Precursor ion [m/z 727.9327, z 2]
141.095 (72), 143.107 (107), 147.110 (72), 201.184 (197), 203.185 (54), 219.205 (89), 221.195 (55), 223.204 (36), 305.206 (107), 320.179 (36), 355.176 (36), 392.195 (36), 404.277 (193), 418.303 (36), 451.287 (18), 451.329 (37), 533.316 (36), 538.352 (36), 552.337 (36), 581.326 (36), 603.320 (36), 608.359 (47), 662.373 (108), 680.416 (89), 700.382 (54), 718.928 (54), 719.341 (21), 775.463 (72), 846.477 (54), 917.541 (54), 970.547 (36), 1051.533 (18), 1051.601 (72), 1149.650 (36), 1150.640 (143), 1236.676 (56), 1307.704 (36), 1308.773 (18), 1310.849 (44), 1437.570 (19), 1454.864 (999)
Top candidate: [iTRAQ8plex]-VEEIAASK[iTRAQ8plex]
ID confidence: high, 99%
PTMs: an iTRAQ 8-plex tag on the N-terminus and an iTRAQ 8-plex tag on K8
Bond coverage: 6 of 7
Annotation: 538.35 is y2 | 680.42 is y4 | 1051.60 is y7 | 404.28 is b1 | 533.32 is b2 | 662.37 is b3 | 775.46 is b4 | 846.48 is b5 | 917.54 is b6 | 718.93 is precursor-18^2 | 1454.86 is precursor

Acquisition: Source organism: Homo sapiens. Sample details: strain: Calu-3; material: cells. Digestion enzyme: trypsin. Acquired on TripleTOF 5600.